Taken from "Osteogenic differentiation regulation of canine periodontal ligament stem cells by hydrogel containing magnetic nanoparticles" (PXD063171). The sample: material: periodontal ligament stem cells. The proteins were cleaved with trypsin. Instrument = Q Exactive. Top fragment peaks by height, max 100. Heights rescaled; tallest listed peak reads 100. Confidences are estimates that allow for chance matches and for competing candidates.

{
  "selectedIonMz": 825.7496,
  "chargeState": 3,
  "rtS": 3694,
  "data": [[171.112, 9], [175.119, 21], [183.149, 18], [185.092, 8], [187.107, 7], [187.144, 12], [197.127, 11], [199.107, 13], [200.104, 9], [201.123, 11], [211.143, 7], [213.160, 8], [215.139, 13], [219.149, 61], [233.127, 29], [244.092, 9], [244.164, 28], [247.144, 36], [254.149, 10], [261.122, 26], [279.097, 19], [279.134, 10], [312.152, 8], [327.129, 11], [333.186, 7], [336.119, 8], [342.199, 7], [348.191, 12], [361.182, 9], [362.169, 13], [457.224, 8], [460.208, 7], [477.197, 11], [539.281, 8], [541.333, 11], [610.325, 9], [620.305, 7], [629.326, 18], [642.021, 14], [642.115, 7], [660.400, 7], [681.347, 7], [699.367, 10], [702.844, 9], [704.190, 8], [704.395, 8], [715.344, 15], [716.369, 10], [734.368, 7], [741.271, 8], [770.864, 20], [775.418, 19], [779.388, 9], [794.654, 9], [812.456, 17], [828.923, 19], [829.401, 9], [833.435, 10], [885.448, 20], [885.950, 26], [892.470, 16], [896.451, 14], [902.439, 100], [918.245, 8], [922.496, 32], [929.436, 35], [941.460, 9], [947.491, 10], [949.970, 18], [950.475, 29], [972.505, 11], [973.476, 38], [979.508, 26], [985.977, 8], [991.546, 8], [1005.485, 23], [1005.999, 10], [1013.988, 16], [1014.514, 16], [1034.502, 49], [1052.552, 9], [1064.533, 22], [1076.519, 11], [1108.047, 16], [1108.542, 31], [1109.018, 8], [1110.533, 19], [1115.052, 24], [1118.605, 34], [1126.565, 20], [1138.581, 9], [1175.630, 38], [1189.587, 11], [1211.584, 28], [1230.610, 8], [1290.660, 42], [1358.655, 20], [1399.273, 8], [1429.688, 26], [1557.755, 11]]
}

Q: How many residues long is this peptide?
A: 22 residues.

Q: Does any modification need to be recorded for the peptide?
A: No, there is none to report.

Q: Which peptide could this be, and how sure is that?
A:
  VFTTQELVQAFTHAPAMLEADR, probability 99%

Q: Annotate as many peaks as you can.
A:
y1	175.119
y3	361.182
y8	902.439
y9	973.476
y10	1110.533
y11	1211.584
y12	1358.655
y13	1429.688
y13++	715.344
y14	1557.755
y16++	885.448
y17++	949.970
y19++	1064.533
y20++	1115.052
b2	247.144
b3	348.191
y14-NH3++	770.864
y17-NH3++	941.460
y18-NH3++	1005.485
a2	219.149
int ELV	342.199
y16++ isotope	885.950
y17++ isotope	950.475